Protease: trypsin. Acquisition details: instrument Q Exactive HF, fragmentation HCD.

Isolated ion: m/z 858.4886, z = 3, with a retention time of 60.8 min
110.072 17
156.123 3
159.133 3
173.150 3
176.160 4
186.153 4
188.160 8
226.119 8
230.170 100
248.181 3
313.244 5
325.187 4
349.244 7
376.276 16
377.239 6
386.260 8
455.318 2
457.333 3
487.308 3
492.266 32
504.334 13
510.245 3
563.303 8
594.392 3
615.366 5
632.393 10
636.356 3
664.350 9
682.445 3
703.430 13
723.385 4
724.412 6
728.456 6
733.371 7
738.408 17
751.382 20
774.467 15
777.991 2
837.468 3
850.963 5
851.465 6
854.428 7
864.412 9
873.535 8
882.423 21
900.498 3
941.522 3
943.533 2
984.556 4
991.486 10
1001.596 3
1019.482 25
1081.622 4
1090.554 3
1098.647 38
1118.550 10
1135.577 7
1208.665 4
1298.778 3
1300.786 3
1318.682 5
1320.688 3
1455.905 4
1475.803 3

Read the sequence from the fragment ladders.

The precursor has m/z 858.4886 and charge 3+, which gives a neutral mass of 2572.444 Da.

Series: y; read from: C-terminus; start: water plus a proton (19.018):
y1 376.276: +357.258 = K(+229.16)
y2 504.334: +128.058 = Q
y3 632.393: +128.059 = Q
y4 703.430: +71.037 = A
y5 774.467: +71.037 = A
y6 873.535: +99.068 = V
y7 1001.596: +128.061 = Q
y8 1098.647: +97.051 = P
y9 1455.905: +357.258 = K(+229.16)
MH+ - last y ion: 1117.55 = an unassigned stretch

b series, N-terminal end first, starting from the mass of a proton (1.007):
b1 377.239: +376.232 = F with the terminal +229.16
b2 492.266: +115.027 = D
b3 563.303: +71.037 = A
b4 664.350: +101.047 = T
b5 751.382: +87.032 = S
b6 882.423: +131.041 = M
b7 1019.482: +137.059 = H
b8 1118.550: +99.068 = V
b9 1475.803: +357.253 = K(+229.16)

For the matched peptide, [+229.1629]-FDATSMHVK[+229.1629]PQVAAQQK[+229.1629], the calculated mass is 2572.440 Da.

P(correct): 0.99
Matched peaks:
376.276,y1
504.334,y2
632.393,y3
703.430,y4
774.467,y5
873.535,y6
1001.596,y7
1098.647,y8
1455.905,y9
728.456,y9²⁺
777.991,y10²⁺
377.239,b1
492.266,b2
563.303,b3
664.350,b4
751.382,b5
882.423,b6
1019.482,b7
510.245,b7²⁺
1118.550,b8
1475.803,b9
738.408,b9²⁺
850.963,b11²⁺
900.498,b12²⁺
487.308,y2-NH3
615.366,y3-NH3
1081.622,y8-NH3
733.371,b5-H2O
864.412,b6-H2O
349.244,a1
636.356,a4
723.385,a5
854.428,a6
991.486,a7
1090.554,a8
226.119,int. PQ
325.187,int. PQV
455.318,int. K[+229.1629]P
457.333,int. VK[+229.1629]
594.392,int. HVK[+229.1629]
682.445,int. VK[+229.1629]PQ
110.072,Imm-H
230.170,cleaved tag
851.465,b11²⁺ 13C